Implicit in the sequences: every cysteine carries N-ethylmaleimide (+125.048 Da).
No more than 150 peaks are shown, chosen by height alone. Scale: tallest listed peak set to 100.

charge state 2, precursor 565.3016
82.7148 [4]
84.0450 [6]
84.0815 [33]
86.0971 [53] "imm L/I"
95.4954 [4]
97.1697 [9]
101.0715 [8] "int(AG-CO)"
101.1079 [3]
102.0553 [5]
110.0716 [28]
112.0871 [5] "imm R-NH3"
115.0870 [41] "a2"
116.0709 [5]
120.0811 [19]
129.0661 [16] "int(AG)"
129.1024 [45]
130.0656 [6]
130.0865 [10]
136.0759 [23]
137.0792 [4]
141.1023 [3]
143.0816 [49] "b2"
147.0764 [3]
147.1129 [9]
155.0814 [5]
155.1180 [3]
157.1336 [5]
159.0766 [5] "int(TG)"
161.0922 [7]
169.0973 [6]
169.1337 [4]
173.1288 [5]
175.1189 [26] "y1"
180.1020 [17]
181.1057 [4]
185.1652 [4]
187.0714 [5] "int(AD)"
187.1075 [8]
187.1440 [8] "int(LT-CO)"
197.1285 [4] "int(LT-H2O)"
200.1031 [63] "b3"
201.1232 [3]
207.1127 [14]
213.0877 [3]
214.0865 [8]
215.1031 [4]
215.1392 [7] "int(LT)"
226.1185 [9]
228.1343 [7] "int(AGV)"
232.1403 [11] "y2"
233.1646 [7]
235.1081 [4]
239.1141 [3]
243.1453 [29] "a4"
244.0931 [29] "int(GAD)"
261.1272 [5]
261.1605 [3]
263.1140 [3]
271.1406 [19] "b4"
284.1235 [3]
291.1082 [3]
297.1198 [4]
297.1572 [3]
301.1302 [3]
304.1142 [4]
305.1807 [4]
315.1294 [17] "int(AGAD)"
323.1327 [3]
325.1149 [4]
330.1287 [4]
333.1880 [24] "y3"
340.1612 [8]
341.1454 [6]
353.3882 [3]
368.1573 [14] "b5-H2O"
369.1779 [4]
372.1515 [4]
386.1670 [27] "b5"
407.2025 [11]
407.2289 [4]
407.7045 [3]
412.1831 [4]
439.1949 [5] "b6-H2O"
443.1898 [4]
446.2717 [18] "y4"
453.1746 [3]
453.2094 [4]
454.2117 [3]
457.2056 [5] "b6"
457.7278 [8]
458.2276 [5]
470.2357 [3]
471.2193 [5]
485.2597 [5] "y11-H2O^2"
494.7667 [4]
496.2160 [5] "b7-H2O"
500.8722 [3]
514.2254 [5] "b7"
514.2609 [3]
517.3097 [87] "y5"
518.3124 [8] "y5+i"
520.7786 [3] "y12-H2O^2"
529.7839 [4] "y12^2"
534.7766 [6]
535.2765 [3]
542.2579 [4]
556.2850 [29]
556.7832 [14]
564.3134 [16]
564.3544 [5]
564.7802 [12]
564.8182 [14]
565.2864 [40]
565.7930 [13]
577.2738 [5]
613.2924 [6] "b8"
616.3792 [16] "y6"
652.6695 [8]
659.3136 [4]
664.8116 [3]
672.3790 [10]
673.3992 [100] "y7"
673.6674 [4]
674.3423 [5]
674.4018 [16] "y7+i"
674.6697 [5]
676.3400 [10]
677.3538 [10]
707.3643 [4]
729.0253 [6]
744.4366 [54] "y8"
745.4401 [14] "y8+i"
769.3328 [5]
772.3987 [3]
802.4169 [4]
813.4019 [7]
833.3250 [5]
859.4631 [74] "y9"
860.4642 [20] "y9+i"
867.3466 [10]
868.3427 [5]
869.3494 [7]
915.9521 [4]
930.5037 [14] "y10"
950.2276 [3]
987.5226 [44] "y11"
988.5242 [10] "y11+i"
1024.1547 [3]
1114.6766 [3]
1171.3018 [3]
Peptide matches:
- AAGADAGVALTGR: 99%
Molecular formula: C46H80N16O17
Intensity explained: 56%
Backbone bonds with an ion: 12 of 12
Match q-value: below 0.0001
Protein match: UbiA prenyltransferase domain-containing protein 1 homolog (heix, Q9V3R8)
Organism: Drosophila melanogaster
Measured neutral mass: 1128.589 Da
Residues whose order the peaks leave open: none

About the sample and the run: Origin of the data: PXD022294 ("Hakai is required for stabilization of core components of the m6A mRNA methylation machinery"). The analysed material came from Drosophila melanogaster. Digestion protease: trypsin. Spectra were recorded on Q Exactive Plus using HCD fragmentation.